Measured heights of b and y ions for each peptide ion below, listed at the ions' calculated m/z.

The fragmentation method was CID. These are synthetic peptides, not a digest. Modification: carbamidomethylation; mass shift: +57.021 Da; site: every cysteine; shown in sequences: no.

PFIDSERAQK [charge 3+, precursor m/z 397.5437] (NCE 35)
473.239 : 1.000 b4
359.696 : 0.660 y6^2+
547.285 : 0.650 y9^2+
245.128 : 0.230 b2
417.209 : 0.150 y7^2+
522.759 : 0.120 b9^2+
147.113 : 0.050 y1
251.658 : 0.050 y4^2+
833.411 : 0.040 y7
358.213 : 0.030 b3
458.730 : 0.030 b8^2+
718.384 : 0.030 y6
423.211 : 0.020 b7^2+
502.310 : 0.020 y4
346.208 : 0.010 y3
631.352 : 0.010 y5
689.314 : 0.010 b6

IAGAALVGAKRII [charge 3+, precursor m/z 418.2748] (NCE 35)
534.848 : 1.000 y11^2+
570.367 : 0.210 y12^2+
185.128 : 0.070 b2
470.819 : 0.030 y9^2+
506.337 : 0.010 y10^2+

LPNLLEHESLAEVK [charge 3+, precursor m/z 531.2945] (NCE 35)
691.370 : 1.000 y12^2+
739.896 : 0.814 y13^2+
246.181 : 0.349 y2
673.851 : 0.302 b12^2+
577.806 : 0.279 y10^2+
646.377 : 0.163 y6
521.264 : 0.116 y9^2+
634.348 : 0.116 y11^2+
775.420 : 0.116 y7
409.232 : 0.093 b7^2+
456.743 : 0.093 y8^2+
473.753 : 0.093 b8^2+
211.144 : 0.070 b2
446.261 : 0.070 y4
609.330 : 0.070 b11^2+
325.187 : 0.047 b3
438.271 : 0.047 b4
517.269 : 0.047 b9^2+
559.345 : 0.047 y5
573.811 : 0.047 b10^2+
680.398 : 0.047 b6
551.355 : 0.023 b5
723.385 : 0.023 b13^2+
817.457 : 0.023 b7
912.479 : 0.023 y8

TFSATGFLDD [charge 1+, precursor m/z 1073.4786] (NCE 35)
940.441 : 1.000 b9
825.362 : 0.954 y8
667.293 : 0.529 y6
712.330 : 0.345 b7
738.330 : 0.184 y7
565.262 : 0.138 b6
508.240 : 0.092 b5
566.246 : 0.080 y5
509.224 : 0.069 y4
407.193 : 0.011 b4

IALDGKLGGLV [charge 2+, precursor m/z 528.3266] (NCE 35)
871.525 : 1.000 y9
758.441 : 0.580 y8
436.266 : 0.410 y9^2+
469.787 : 0.410 b10^2+
643.414 : 0.330 y7
185.128 : 0.260 b2
413.239 : 0.230 b4
470.261 : 0.220 b5
942.562 : 0.140 y10
938.567 : 0.130 b10
298.213 : 0.100 b3
471.785 : 0.090 y10^2+
825.483 : 0.080 b9
711.440 : 0.060 b7
458.297 : 0.050 y5
598.356 : 0.050 b6
586.392 : 0.040 y6
768.461 : 0.040 b8
231.170 : 0.030 y2
345.213 : 0.020 y4
288.192 : 0.010 y3

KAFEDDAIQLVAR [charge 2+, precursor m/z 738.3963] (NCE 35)
1000.542 : 1.000 y9
770.488 : 0.950 y7
1276.653 : 0.940 y11
885.515 : 0.900 y8
1347.690 : 0.770 y12
1129.585 : 0.610 y10
586.367 : 0.590 y5
706.304 : 0.480 b6
699.451 : 0.470 y6
458.309 : 0.390 y4
591.277 : 0.350 b5
890.425 : 0.270 b8
1230.636 : 0.170 b11
1018.484 : 0.150 b9
345.224 : 0.130 y3
1131.568 : 0.130 b10
777.341 : 0.120 b7
246.156 : 0.100 y2
1301.674 : 0.100 b12
476.250 : 0.090 b4
347.208 : 0.060 b3
638.830 : 0.030 y11^2+
566.288 : 0.020 b10^2+
674.349 : 0.020 y12^2+
445.716 : 0.010 b8^2+
509.746 : 0.010 b9^2+
651.340 : 0.010 b12^2+

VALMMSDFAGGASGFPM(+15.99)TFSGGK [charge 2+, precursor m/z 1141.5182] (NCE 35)
840.392 : 1.000 y8
1442.644 : 0.530 b15
1316.594 : 0.510 y14
1044.482 : 0.360 y10
1131.514 : 0.320 y11
1387.631 : 0.220 y15
1259.573 : 0.190 y13
987.460 : 0.170 y9
966.442 : 0.150 b9
1238.554 : 0.100 b13
1736.758 : 0.100 y18
1056.465 : 0.090 y21^2+
1202.551 : 0.090 y12
1023.464 : 0.080 b10
1934.849 : 0.080 b19
596.304 : 0.070 y6
895.405 : 0.070 b8
1080.485 : 0.070 b11
1534.699 : 0.070 y16
1295.576 : 0.060 b14
1649.726 : 0.060 y17
748.337 : 0.050 b7
1686.732 : 0.050 b17
348.188 : 0.040 y4
999.923 : 0.040 y20^2+
1151.522 : 0.040 b12
868.883 : 0.030 y18^2+
934.403 : 0.030 y19^2+
1091.984 : 0.030 y22^2+
495.256 : 0.020 y5
546.278 : 0.020 b5
633.310 : 0.020 b6
658.801 : 0.020 y14^2+
743.339 : 0.020 y7
1539.697 : 0.020 b16
1787.780 : 0.020 b18
1867.799 : 0.020 y19
630.290 : 0.010 y13^2+
767.853 : 0.010 y16^2+

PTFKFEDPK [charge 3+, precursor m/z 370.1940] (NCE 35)
506.261 : 1.000 y8^2+
481.735 : 0.709 b8^2+
621.340 : 0.645 b5
455.737 : 0.613 y7^2+
244.166 : 0.581 y2
433.208 : 0.581 b7^2+
199.108 : 0.323 b2
359.193 : 0.258 y3
346.176 : 0.226 b3
311.173 : 0.129 b5^2+
474.271 : 0.129 b4
488.235 : 0.097 y4
635.304 : 0.097 y5
147.113 : 0.065 y1
237.639 : 0.065 b4^2+
382.203 : 0.065 y6^2+
763.398 : 0.032 y6

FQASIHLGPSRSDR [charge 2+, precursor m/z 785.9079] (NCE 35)
1396.697 : 1.000 b13
684.346 : 0.190 b6
797.430 : 0.127 b7
648.344 : 0.111 y12^2+
774.385 : 0.095 y7
854.452 : 0.095 b8
276.134 : 0.079 b2
569.310 : 0.079 y10^2+
612.826 : 0.079 y11^2+
347.171 : 0.063 b3
512.768 : 0.063 y9^2+
698.852 : 0.063 b13^2+
377.178 : 0.048 y3
597.823 : 0.048 b11^2+
712.374 : 0.048 y13^2+
717.364 : 0.048 y6
887.469 : 0.048 y8
1194.638 : 0.048 b11
434.203 : 0.032 b4
519.772 : 0.032 b10^2+
1024.528 : 0.032 y9
290.146 : 0.016 y2
399.219 : 0.016 b7^2+
444.238 : 0.016 y8^2+
547.287 : 0.016 b5
1295.682 : 0.016 y12

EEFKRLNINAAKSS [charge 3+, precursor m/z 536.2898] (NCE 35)
707.894 : 1.000 b12^2+
674.888 : 0.364 y12^2+
643.846 : 0.182 b11^2+
515.788 : 0.164 b8^2+
463.251 : 0.146 y5
577.294 : 0.109 y6
601.354 : 0.109 y11^2+
193.082 : 0.091 y2
459.246 : 0.073 b7^2+
690.378 : 0.073 y7
259.092 : 0.055 b2
739.410 : 0.055 y13^2+
321.177 : 0.036 y3
392.214 : 0.036 y4
608.328 : 0.036 b10^2+
402.714 : 0.018 y8^2+
804.421 : 0.018 y8

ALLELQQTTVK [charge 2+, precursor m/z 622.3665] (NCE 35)
530.306 : 1.000 y9^2+
817.478 : 0.540 y7
704.394 : 0.520 y6
946.520 : 0.510 y8
448.277 : 0.360 y4
540.339 : 0.310 b5
576.335 : 0.300 y5
796.456 : 0.240 b7
897.504 : 0.240 b8
347.229 : 0.230 y3
427.255 : 0.230 b4
1059.604 : 0.200 y9
668.398 : 0.190 b6
298.213 : 0.140 b3
1097.620 : 0.140 b10
998.552 : 0.090 b9
246.181 : 0.060 y2
185.128 : 0.050 b2
409.243 : 0.040 y7^2+
586.848 : 0.040 y10^2+

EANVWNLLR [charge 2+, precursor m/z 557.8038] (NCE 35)
701.409 : 1.000 y5
515.330 : 0.300 y4
288.203 : 0.130 y2
414.198 : 0.130 b4
401.287 : 0.090 y3
800.478 : 0.080 y6
914.521 : 0.080 y7
175.119 : 0.060 y1
315.130 : 0.050 b3
457.764 : 0.040 y7^2+
600.278 : 0.040 b5
940.489 : 0.030 b8
201.087 : 0.020 b2
351.208 : 0.020 y5^2+
827.405 : 0.020 b7
714.321 : 0.010 b6

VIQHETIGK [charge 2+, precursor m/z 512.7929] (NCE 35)
684.367 : 1.000 y6
812.426 : 1.000 y7
463.259 : 0.755 y8^2+
406.717 : 0.358 y7^2+
547.309 : 0.321 y5
418.266 : 0.283 y4
607.320 : 0.264 b5
213.160 : 0.245 b2
204.134 : 0.189 y2
821.452 : 0.189 b7
341.218 : 0.170 b3
478.277 : 0.151 b4
878.473 : 0.151 b8
317.218 : 0.094 y3
708.367 : 0.094 b6
342.687 : 0.057 y6^2+
439.740 : 0.057 b8^2+
147.113 : 0.038 y1
925.510 : 0.038 y8
239.642 : 0.019 b4^2+
354.687 : 0.019 b6^2+